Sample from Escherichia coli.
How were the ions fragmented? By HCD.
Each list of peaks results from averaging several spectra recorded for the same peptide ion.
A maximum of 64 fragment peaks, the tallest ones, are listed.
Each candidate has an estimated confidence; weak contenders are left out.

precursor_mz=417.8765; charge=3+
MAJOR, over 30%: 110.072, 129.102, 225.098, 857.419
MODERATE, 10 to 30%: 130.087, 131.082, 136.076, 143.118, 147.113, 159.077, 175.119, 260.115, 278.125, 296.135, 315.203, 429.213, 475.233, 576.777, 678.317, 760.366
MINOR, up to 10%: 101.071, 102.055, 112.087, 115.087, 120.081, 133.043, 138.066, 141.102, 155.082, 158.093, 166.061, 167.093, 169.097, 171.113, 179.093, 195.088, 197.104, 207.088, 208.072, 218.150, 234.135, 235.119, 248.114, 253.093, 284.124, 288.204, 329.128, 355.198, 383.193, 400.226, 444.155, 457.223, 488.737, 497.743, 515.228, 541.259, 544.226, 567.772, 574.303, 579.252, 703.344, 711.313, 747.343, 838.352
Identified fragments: immonium H 110.072 | y_8 857.419 | y_1-H2O 129.102 | int SH 225.098 | y_1 147.113 | int ASH 296.135 | y_3 315.203 | int ASH-H2O 278.125 | a_2 143.118 | y_1-NH3 130.087 | y_11++ 576.777 | int AS-CO 131.082 | y_4 475.233 | y_7 760.366 | y_8++ 429.213 | b_7 678.317 | int AS 159.077 | int SH-CO 197.104 | immonium C(cam) 133.043 | y_9++ 497.743 | y_2 218.150 | y_9-H2O++ 488.737 | b_2 171.113 | int PGE 284.124 | y_5 574.303 | immonium E 102.055 | int HP 235.119 | int PG 155.082 | int PGEV 383.193 | int PA-CO 141.102 | int PA 169.097 | y_10++ 541.259 | int C(cam)PA 329.128 | int SH-H2O 207.088 | y_6 703.344 | y_4-H2O 457.223 | y_11-H2O++ 567.772
Proposed peptide: VASHPGEVC(cam)PAK
Match confidence: confident, 99%
Could also be: none close
Elemental formula: C53H86N16O17S; Calculated mass: 1250.6078 Da; Share of listed intensity explained: 78%; Bonds covered: 11 of 11; Source protein: Alkyl hydroperoxide reductase C (ahpC, P0AE08); Species: Escherichia coli